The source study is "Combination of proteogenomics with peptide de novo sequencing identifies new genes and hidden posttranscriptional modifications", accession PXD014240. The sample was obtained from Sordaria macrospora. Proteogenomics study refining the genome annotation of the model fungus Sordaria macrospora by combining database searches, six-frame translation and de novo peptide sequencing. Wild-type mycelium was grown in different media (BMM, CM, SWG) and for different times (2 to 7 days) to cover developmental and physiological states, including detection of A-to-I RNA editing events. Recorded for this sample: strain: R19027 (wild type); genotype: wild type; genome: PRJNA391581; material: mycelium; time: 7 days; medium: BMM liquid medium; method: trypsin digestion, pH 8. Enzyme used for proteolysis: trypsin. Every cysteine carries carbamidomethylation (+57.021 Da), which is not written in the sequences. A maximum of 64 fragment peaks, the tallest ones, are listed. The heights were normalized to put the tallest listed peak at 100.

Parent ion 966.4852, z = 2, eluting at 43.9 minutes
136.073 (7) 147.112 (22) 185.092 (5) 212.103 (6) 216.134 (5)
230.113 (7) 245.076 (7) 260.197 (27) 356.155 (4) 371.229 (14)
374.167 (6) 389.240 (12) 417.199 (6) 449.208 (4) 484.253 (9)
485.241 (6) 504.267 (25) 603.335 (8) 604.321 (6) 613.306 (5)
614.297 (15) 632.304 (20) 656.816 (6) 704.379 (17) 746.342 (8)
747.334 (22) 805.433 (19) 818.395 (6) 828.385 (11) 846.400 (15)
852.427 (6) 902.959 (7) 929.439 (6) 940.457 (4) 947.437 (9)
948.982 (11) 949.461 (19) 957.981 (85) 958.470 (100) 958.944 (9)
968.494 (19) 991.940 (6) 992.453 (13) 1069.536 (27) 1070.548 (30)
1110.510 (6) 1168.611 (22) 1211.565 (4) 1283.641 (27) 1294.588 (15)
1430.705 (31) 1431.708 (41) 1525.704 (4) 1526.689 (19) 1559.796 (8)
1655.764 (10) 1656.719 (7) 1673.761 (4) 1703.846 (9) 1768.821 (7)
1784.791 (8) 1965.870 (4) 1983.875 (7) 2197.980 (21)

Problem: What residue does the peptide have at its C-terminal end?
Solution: K (lysine).

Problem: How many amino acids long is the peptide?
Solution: Peptide length = 17 residues.

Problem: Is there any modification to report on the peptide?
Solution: None.

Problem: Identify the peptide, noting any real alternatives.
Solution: {"QTGSKFDVTYTTVDEIK": "secure"}

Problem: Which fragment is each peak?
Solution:
1431.708  y12 isotope
1430.705  y12
1070.548  y9 isotope
260.197  y2
1283.641  y11
1069.536  y9
504.267  y4
147.112  y1
1168.611  y10
747.334  b7-NH3
632.304  b6-NH3
805.433  y7
1526.689  b14-NH3
968.494  y8
704.379  y6
846.400  b8-NH3
371.229  y3-H2O
389.240  y3
484.253  b5-H2O
603.335  y5
746.342  b7-H2O
230.113  b2
245.076  int DE
1768.821  b16-NH3
374.167  b4
212.103  b2-H2O
417.199  int TTVD
1110.510  b10-NH3
216.134  int SK
1525.704  b14-H2O
356.155  b4-H2O
1211.565  b11-NH3

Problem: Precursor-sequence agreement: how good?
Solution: The m/z calculates to 966.4835, so the error is +1.8 ppm.